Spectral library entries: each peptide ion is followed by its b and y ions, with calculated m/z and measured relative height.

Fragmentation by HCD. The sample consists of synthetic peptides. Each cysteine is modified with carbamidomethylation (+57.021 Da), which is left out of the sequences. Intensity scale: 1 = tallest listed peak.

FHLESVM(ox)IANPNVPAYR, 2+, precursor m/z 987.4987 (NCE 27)
175.119   0.12 = y1
285.135   0.87 = b2
338.182   0.05 = y2
398.219   0.47 = b3
409.219   0.03 = y3
506.272   1.00 = y4
527.261   0.31 = b4
605.341   0.09 = y5
614.293   0.14 = b5
713.362   0.19 = b6
719.383   0.03 = y6
816.436   0.66 = y7
860.397   0.20 = b7
930.479   0.29 = y8
973.481   0.16 = b8
1001.516   0.40 = y9
1044.518   0.12 = b9
1114.600   0.14 = y10
1158.561   0.24 = b10
1261.636   0.14 = y11
1360.704   0.06 = y12
1447.736   0.09 = y13
1468.725   0.09 = b13
1576.779   0.07 = y14
1689.863   0.05 = y15

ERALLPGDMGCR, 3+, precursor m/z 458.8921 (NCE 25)
175.119   0.03 = y1
235.640   0.01 = b4^2+
262.109   0.02 = y4^2+
292.182   0.01 = b5^2+
335.150   0.01 = y2
340.708   0.02 = b6^2+
357.188   0.01 = b3
392.171   0.25 = y3
396.660   1.00 = y7^2+
426.732   0.02 = b8^2+
453.202   0.01 = y8^2+
470.272   0.36 = b4
523.212   0.19 = y4
583.356   0.93 = b5
638.238   0.14 = y5
695.260   0.33 = y6
737.430   0.03 = b7
792.313   0.26 = y7
852.457   0.13 = b8

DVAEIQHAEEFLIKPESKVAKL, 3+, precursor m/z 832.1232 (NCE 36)
132.102   0.11 = y1
215.103   1.00 = b2
260.197   0.60 = y2
286.140   0.67 = b3
331.234   0.23 = y3
415.182   0.81 = b4
430.302   0.14 = y4
436.266   0.12 = y8^2+
500.314   0.14 = y9^2+
528.266   0.19 = b5
561.757   0.08 = b10^2+
645.429   0.13 = y6
774.472   0.10 = y7
793.384   0.17 = b7
812.422   0.06 = b14^2+
851.493   0.09 = y15^2+
864.421   0.20 = b8
871.525   0.91 = y8
920.022   0.14 = y16^2+
993.464   0.16 = b9
999.620   0.27 = y9
1040.594   0.06 = y18^2+
1112.704   0.12 = y10
1122.506   0.31 = b10
1140.634   0.07 = y20^2+
1269.575   0.30 = b11
1382.659   0.14 = b12

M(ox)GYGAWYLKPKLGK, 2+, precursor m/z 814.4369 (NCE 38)
147.113   0.11 = y1
204.134   0.26 = y2
205.064   0.34 = b2
317.218   0.44 = y3
368.127   0.35 = b3
425.149   0.04 = b4
445.313   0.10 = y4
496.186   0.06 = b5
542.366   1.00 = y5
670.461   0.26 = y6
783.545   0.14 = y7
946.608   0.18 = y8
1132.688   0.11 = y9
1203.725   0.04 = y10
1260.746   0.08 = y11

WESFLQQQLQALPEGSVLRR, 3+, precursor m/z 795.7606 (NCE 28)
175.119   0.06 = y1
316.129   0.28 = b2
344.217   0.05 = y6^2+
403.161   0.13 = b3
457.264   0.16 = y8^2+
513.806   0.06 = y9^2+
549.325   0.06 = y10^2+
550.230   0.02 = b4
613.354   0.07 = y11^2+
663.314   0.03 = b5
669.896   0.10 = y12^2+
733.926   0.17 = y13^2+
797.955   0.43 = y14^2+
861.984   0.68 = y15^2+
913.521   0.02 = y8
918.526   0.75 = y16^2+
992.060   0.26 = y17^2+
1035.576   1.00 = y18^2+
1100.098   0.28 = y19^2+

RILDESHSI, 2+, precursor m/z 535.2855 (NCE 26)
110.071   0.16 = immonium H
132.102   0.01 = y1
219.134   0.17 = y2
270.192   0.01 = b2
356.193   0.07 = y3
383.277   0.02 = b3
426.222   0.72 = b7^2+
443.225   0.09 = y4
469.738   1.00 = b8^2+
498.303   0.20 = b4
572.267   0.11 = y5
627.346   0.18 = b5
687.294   0.02 = y6
714.378   0.33 = b6
800.378   0.01 = y7
851.437   0.20 = b7
913.463   0.01 = y8

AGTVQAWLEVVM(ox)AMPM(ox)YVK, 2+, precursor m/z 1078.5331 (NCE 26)
147.113   0.07 = y1
230.114   0.07 = b3
246.181   0.03 = y2
329.182   0.09 = b4
409.245   0.04 = y3
457.241   0.15 = b5
528.278   0.24 = b6
556.280   0.04 = y4
653.333   1.00 = y5
714.357   0.20 = b7
784.373   0.27 = y6
827.441   0.21 = b8
855.410   0.18 = y7
914.446   0.03 = y15^2+
956.484   0.18 = b9
1002.446   0.31 = y8
1014.504   0.03 = y17^2+
1055.552   0.20 = b10
1101.514   0.45 = y9
1154.620   0.11 = b11
1200.583   0.27 = y10
1301.656   0.04 = b12
1329.625   0.42 = y11
1372.693   0.12 = b13
1442.709   0.35 = y12
1503.733   0.09 = b14
1628.788   0.16 = y13
1699.826   0.07 = y14

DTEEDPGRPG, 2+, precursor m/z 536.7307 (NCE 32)
173.092   0.11 = y2
217.082   0.11 = b2
242.137   0.07 = y5^2+
299.651   0.01 = y6^2+
329.193   0.02 = y3
346.124   0.04 = b3
386.215   0.04 = y4
475.167   0.03 = b4
483.267   1.00 = y5
590.194   0.01 = b5
598.294   0.18 = y6
727.337   0.20 = y7
856.380   0.17 = y8
900.369   0.05 = b8

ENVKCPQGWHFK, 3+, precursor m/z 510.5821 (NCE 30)
147.113   0.18 = y1
216.124   0.03 = y3^2+
244.093   0.17 = b2
294.181   0.34 = y2
309.163   0.04 = y4^2+
337.674   0.08 = y5^2+
343.161   0.03 = b3
401.703   0.01 = y6^2+
431.240   0.33 = y3
450.230   0.32 = y7^2+
530.245   0.32 = y8^2+
594.293   0.59 = y9^2+
617.319   0.14 = y4
618.783   0.01 = b10^2+
631.287   0.06 = b5
643.827   0.25 = y10^2+
674.341   1.00 = y5
692.317   0.08 = b11^2+
700.848   0.13 = y11^2+
728.340   0.06 = b6
802.399   0.08 = y6
899.452   0.50 = y7
1059.483   0.16 = y8
1187.578   0.01 = y9

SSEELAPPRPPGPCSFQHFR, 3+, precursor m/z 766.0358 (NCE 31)
175.071   0.02 = b2
175.119   0.05 = y1
304.114   0.01 = b3
433.157   0.07 = b4
546.241   0.04 = b5
617.278   0.03 = b6
665.311   0.04 = y11^2+
734.373   0.04 = y5
743.362   0.04 = y12^2+
791.888   0.05 = y13^2+
840.415   1.00 = y14^2+
875.933   0.35 = y15^2+
932.475   0.12 = y16^2+
996.997   0.03 = y17^2+
1061.518   0.03 = y18^2+
1218.611   0.02 = b12

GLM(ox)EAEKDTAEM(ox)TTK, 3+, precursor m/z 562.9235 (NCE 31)
147.113   0.14 = y1
171.113   0.44 = b2
248.160   0.09 = y2
318.148   0.15 = b3
349.208   0.08 = y3
399.189   0.04 = y7^2+
445.700   0.03 = b8^2+
447.191   0.03 = b4
496.244   0.14 = y4
518.228   0.05 = b5
520.750   0.15 = y9^2+
585.271   0.11 = y10^2+
620.790   0.35 = y11^2+
625.286   0.27 = y5
685.311   0.63 = y12^2+
696.323   0.30 = y6
758.829   1.00 = y13^2+
775.365   0.02 = b7
797.371   0.17 = y7
890.392   0.05 = b8
912.398   0.20 = y8
991.440   0.02 = b9
1040.493   0.07 = y9
1169.535   0.02 = y10
1240.573   0.03 = y11

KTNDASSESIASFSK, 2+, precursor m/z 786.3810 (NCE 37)
147.113   0.43 = y1
230.150   0.17 = b2
234.145   1.00 = y2
381.213   0.54 = y3
459.220   0.29 = b4
460.701   0.05 = b9^2+
468.245   0.69 = y4
530.257   0.05 = b5
539.282   0.69 = y5
617.289   0.07 = b6
652.366   0.20 = y6
739.398   0.28 = y7
833.364   0.23 = b8
868.441   0.06 = y8
920.396   0.40 = b9
955.473   0.21 = y9
1033.480   0.21 = b10
1042.505   0.38 = y10
1113.542   0.35 = y11
1191.549   0.06 = b12
1228.569   0.16 = y12
1342.612   0.15 = y13
1443.660   0.16 = y14